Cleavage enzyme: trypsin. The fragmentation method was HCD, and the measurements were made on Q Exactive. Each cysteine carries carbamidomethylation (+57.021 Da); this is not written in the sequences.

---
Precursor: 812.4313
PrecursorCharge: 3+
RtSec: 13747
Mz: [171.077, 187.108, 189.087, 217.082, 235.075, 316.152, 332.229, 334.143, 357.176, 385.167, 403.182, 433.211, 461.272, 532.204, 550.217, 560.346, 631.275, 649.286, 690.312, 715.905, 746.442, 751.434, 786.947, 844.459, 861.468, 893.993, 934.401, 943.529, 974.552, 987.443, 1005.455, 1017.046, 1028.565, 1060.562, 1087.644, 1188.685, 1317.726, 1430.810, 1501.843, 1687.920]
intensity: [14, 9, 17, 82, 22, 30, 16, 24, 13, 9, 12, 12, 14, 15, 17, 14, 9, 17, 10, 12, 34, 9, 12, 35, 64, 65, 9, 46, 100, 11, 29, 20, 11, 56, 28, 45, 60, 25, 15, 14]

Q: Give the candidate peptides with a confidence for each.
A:
  TDVSM(+15.99)VVDAAIETIIDSVVEGKK, 90%

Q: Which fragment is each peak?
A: int VS at 187.11; a2 at 189.09; b2 at 217.08; int SM(+15.99) at 235.08; b3 at 316.15; y3 at 332.23; int VSM(+15.99) at 334.14; int VDAA at 357.18; b4 at 403.18; int VSM(+15.99)V at 433.21; y4 at 461.27; b5-H2O at 532.20; b5 at 550.22; y5 at 560.35; b6-H2O at 631.28; b6 at 649.29; y13²⁺ at 715.91; y7 at 746.44; y14²⁺ at 751.43; y15²⁺ at 786.95; y16²⁺ at 844.46; y8 at 861.47; y17²⁺ at 893.99; y18²⁺ at 943.53; y9 at 974.55; b10-H2O at 987.44; b10 at 1005.46; y19²⁺ at 1017.05; y20-CH4SO²⁺ at 1028.57; y20²⁺ at 1060.56; y10 at 1087.64; y11 at 1188.69; y12 at 1317.73; y13 at 1430.81; y14 at 1501.84; y16 at 1687.92